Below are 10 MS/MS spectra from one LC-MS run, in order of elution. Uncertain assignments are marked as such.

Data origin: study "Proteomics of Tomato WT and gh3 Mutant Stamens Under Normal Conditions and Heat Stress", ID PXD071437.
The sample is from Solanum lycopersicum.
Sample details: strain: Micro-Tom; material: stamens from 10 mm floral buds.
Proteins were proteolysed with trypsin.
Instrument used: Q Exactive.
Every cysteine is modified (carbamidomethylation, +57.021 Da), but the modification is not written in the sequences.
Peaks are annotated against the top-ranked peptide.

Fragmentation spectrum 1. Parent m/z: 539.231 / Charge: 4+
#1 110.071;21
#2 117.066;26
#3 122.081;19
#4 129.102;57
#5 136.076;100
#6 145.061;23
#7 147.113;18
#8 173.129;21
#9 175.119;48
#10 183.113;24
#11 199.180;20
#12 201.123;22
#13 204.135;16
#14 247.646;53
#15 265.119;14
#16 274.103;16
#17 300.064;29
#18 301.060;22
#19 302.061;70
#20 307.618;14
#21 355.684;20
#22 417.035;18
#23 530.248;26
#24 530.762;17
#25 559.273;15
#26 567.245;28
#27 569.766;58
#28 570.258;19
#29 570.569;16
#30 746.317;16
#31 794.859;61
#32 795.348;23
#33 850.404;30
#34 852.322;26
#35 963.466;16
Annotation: {"y1": 175.119, "y3++": 247.646, "y5++": 355.684, "y9++": 569.766, "y12++": 746.317, "y13++": 794.859, "y13+++": 530.248, "b2": 145.061, "b3": 274.103, "a2": 117.066, "immonium H": 110.071, "immonium Y": 136.076}
Sequences that fit:
#1 SGEYEPSHEPESDTDYRR, probability 90%
Order not shown by the fragments: S1-G2, Y4-E5, S7-E9, P10-D13, T14-D15, Y16-R17

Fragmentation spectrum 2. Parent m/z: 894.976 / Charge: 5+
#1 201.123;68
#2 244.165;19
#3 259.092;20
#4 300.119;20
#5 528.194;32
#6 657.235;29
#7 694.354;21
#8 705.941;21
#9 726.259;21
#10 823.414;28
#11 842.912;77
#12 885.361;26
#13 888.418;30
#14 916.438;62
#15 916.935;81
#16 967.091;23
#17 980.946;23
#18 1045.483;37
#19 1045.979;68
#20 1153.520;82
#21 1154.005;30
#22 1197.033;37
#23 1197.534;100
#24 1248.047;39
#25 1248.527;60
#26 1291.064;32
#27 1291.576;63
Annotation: {"y2": 244.165, "y12++": 694.354, "y14++": 823.414, "y16++": 916.438, "y17++": 980.946, "y18++": 1045.483, "y20++": 1153.520, "y21++": 1197.033, "y23++": 1291.064, "b8": 885.361, "a2": 201.123, "internal PADED": 528.194, "internal PADEDE": 657.235, "y16++ 13C": 916.935, "y18++ 13C": 1045.979, "y21++ 13C": 1197.534, "y23++ 13C": 1291.576}
Sequences that fit:
#1 EVPADEDESVDEEETSESTSSEEEGEEEDAEKAEDEKKPK, probability 90%
Order not shown by the fragments: E1-E8, S9-E17, S18-T19, S21-E22, G25-E26, D29-K38, P39-K40

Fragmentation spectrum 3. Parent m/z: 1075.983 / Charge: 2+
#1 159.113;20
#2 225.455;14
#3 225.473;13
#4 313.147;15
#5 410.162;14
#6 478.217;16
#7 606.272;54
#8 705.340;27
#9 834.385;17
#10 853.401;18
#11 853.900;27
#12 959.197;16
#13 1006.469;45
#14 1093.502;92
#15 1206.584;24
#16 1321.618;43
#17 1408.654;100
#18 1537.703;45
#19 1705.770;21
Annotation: {"y4": 478.217, "y5": 606.272, "y6": 705.340, "y7": 834.385, "y9": 1006.469, "y10": 1093.502, "y11": 1206.584, "y12": 1321.618, "y13": 1408.654, "y14": 1537.703, "y16": 1705.770, "y16++": 853.401, "a2": 159.113, "y16++ 13C": 853.900}
Sequences that fit:
#1 SVDSGPAESDLSTAEVQDSEK, probability 99%
Order not shown by the fragments: S1-G5, P6-A7, T13-A14, D18-K21

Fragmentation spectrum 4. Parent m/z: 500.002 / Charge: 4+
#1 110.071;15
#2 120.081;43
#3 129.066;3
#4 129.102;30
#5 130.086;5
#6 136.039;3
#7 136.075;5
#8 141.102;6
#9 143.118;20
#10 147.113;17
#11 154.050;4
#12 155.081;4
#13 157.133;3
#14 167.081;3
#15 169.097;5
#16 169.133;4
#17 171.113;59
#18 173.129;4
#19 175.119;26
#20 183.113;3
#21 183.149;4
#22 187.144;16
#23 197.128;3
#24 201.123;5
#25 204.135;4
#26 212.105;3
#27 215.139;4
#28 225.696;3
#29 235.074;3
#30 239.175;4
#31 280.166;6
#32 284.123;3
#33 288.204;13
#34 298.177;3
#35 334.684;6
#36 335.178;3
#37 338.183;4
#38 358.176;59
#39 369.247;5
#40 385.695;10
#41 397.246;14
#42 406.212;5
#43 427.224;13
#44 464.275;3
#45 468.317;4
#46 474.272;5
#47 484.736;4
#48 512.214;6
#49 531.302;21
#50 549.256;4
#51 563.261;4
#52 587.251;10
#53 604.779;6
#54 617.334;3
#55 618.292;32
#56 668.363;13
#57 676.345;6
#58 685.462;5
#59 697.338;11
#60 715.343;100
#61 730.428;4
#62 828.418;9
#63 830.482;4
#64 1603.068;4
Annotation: {"y1": 175.119, "y4": 474.272, "y5": 531.302, "y6": 668.363, "y6++": 334.684, "y8++": 427.224, "y9++": 484.736, "y10++": 549.256, "b2": 197.128, "b4": 397.246, "y11-NH3++": 604.779, "a2": 169.133, "a4": 369.247, "internal PSI-H2O": 280.166, "internal PSI": 298.177, "immonium H": 110.071, "immonium F": 120.081}
Sequences that fit:
#1 VPSIVFEQEDGQHGGNKR, probability 99%
Order not shown by the fragments: V1-P2, S3-I4, V5-Q8, G11-Q12, G15-K17

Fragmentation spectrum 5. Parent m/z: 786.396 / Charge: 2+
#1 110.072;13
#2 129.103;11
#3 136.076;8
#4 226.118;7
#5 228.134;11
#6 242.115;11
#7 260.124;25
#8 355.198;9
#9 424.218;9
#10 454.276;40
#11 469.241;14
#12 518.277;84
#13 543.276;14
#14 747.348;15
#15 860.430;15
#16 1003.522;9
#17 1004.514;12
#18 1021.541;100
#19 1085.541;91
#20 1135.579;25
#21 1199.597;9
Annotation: {"y4": 518.277, "y6": 747.348, "y7": 860.430, "y9": 1085.541, "y9++": 543.276, "y10": 1199.597, "b3": 260.124, "y4-CH4SO": 454.276, "y9-CH4SO": 1021.541, "b3-H2O": 242.115, "b4-H2O": 355.198, "b5-H2O": 469.241, "internal PQ": 226.118, "internal LN": 228.134}
Sequences that fit:
#1 TGTLNPQINDPM[Oxidation]VR, probability 90%
Order not shown by the fragments: T1-T3, P6-Q7, N9-D10, P11-R14

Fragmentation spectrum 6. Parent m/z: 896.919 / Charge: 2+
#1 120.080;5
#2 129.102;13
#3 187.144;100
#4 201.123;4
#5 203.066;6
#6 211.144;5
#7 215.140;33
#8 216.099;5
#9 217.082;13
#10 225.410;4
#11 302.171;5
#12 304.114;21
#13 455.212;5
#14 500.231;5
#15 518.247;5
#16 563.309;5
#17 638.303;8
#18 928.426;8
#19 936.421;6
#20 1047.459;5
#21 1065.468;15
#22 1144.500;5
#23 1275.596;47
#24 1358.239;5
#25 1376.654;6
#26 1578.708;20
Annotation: {"y5": 563.309, "y8": 936.421, "y9": 1065.468, "y11": 1275.596, "y11++": 638.303, "y12": 1376.654, "y14": 1578.708, "b2": 215.140, "b3": 302.171, "b5": 518.247, "y9-H2O": 1047.459, "b5-H2O": 500.231, "a2": 187.144, "internal IS": 201.123, "internal SD": 203.066, "internal PL": 211.144, "internal DT": 217.082, "internal SDT": 304.114, "internal PLED": 455.212}
Sequences that fit:
#1 TISDTPLEDEESKSEL, probability 90%
Order not shown by the fragments: T1-I2, P6-L7, D9-E11, S12-L16

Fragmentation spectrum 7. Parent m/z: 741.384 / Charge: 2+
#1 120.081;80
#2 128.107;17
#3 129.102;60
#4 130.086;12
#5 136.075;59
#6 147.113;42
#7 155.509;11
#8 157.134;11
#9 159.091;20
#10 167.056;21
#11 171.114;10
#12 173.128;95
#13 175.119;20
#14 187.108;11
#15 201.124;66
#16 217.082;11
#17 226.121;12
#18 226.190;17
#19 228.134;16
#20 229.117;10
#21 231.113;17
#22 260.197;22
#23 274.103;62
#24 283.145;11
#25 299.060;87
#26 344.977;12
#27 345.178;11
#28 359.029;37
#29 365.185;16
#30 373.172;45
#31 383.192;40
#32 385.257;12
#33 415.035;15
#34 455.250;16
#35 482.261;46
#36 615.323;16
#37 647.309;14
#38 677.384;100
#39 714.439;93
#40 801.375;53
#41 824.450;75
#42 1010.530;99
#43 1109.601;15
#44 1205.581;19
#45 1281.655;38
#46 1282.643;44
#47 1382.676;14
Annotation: {"y1": 147.113, "y2": 260.197, "y7": 677.384, "y8": 824.450, "y9": 1010.530, "y10": 1109.601, "y12": 1281.655, "b2": 201.124, "b4": 373.172, "y1-H2O": 129.102, "y1-NH3": 130.086, "a2": 173.128, "a4": 345.178, "internal TGD": 274.103, "immonium F": 120.081, "immonium W": 159.091}
Sequences that fit:
#1 VTGDVWFGTGTTLK, probability 99%
Order not shown by the fragments: V1-T2, G3-D4, G8-T12

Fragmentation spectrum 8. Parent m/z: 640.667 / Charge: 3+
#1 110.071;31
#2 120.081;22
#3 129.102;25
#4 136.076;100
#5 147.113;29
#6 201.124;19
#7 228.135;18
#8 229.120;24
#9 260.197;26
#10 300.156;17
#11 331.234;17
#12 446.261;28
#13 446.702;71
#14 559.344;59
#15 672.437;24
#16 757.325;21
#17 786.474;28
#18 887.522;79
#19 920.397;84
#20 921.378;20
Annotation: {"y1": 147.113, "y2": 260.197, "y3": 331.234, "y4": 446.261, "y5": 559.344, "y6": 672.437, "y7": 786.474, "y8": 887.522, "b2": 228.135, "b6": 757.325, "b7": 920.397, "y1-H2O": 129.102, "internal LD-CO": 201.124, "internal LD": 229.120, "internal LDA": 300.156, "immonium H": 110.071, "immonium Y": 136.076}
Sequences that fit:
#1 INYHNDYLTNLLDAIK, probability 99%
Order not shown by the fragments: I1-N2, Y3-D6

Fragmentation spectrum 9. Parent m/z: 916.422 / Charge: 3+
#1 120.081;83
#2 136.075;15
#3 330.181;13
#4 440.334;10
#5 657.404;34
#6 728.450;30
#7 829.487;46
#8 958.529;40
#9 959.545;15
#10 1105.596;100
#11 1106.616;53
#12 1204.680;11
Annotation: {"y6": 657.404, "y7": 728.450, "y8": 829.487, "y9": 958.529, "y10": 1105.596, "y11": 1204.680, "b3-H2O": 330.181, "immonium F": 120.081}
Sequences that fit:
#1 FSLADAGDGM[Oxidation]DDANFVFETANAAILR, probability 60%
#2 something unlisted, probability 40%

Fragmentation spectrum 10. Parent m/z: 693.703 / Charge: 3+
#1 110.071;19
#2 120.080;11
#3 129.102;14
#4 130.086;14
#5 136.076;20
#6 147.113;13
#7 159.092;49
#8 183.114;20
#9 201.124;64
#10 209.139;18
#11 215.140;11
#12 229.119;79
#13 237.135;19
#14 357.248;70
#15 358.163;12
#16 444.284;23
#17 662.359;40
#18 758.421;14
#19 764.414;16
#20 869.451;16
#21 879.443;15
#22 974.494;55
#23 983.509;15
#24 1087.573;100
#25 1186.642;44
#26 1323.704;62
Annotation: {"y1": 147.113, "y3": 357.248, "y4": 444.284, "y7": 758.421, "y9": 974.494, "y10": 1087.573, "y11": 1186.642, "y12": 1323.704, "y12++": 662.359, "y15++": 869.451, "y17++": 983.509, "b2": 229.119, "y1-H2O": 129.102, "y1-NH3": 130.086, "a2": 201.124, "internal VH-CO": 209.139, "internal VH": 237.135, "internal DLE": 358.163, "immonium H": 110.071, "immonium W": 159.092}
Sequences that fit:
#1 IDLEWVHVLSEGWASPLK, probability 99%
Order not shown by the fragments: E4-V6, S10-E11, G12-A14, P16-L17